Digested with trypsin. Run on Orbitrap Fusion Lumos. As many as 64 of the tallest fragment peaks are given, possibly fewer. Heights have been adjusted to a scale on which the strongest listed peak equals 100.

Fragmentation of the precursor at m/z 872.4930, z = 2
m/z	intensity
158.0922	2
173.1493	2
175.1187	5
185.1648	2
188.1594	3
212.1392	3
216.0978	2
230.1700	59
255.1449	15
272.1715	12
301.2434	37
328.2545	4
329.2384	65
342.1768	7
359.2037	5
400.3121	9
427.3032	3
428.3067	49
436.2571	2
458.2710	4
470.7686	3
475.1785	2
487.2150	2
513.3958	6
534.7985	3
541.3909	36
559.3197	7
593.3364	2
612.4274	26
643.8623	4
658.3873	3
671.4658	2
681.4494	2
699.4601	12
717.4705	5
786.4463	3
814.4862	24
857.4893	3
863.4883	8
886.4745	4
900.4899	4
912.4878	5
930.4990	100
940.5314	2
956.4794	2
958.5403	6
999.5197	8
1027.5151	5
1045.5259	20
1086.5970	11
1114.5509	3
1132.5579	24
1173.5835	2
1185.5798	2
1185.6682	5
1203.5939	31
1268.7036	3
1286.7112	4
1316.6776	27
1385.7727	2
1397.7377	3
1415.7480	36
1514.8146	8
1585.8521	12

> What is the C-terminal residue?
R, arginine.

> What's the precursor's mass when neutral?
Take the m/z, subtract 1.00728, multiply what remains by 2, and you get 1742.971 Da.

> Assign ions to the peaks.
158.09 y1-17; 175.12 y1; 216.10 internal-SQ; 230.17 tag ion; 255.14 y2-17; 272.17 y2; 301.24 a1; 329.24 b1; 342.18 y3-17; 359.20 y3; 400.31 a2; 428.31 b2; 458.27 y4; 513.40 a3; 541.39 b3; 559.32 y5; 612.43 b4; 658.39 y6; 671.47 a5; 681.45 b5-18; 699.46 b5; 786.45 y7; 814.49 b6; 863.49 precursor-18^2; 912.49 y9-18; 930.50 y9; 940.53 b8-18; 958.54 b8; 1027.52 y10-18; 1045.53 y10; 1086.60 b9; 1114.55 y11-18; 1132.56 y11; 1185.58 y12-18; 1185.67 b10; 1203.59 y12; 1268.70 b11-18; 1286.71 b11; 1316.68 y13; 1385.77 b12; 1397.74 y14-18; 1415.75 y14

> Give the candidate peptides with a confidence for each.
[TMT6plex]-VVLASN[Deamidated]GSQVTVSPR
Confidence in the match: 99%
Next best: none found

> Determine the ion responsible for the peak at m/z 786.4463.
m/z 786.4463 is due to y7, that is, the last 7 residues (QVTVSPR), charge 1+.

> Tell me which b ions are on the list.
b1, b2, b3, b4, b5, b6, b8, b9, b10, b11 and b12.

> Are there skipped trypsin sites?
No.

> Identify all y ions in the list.
y1, y2, y3, y4, y5, y6, y7, y9, y10, y11, y12, y13 and y14.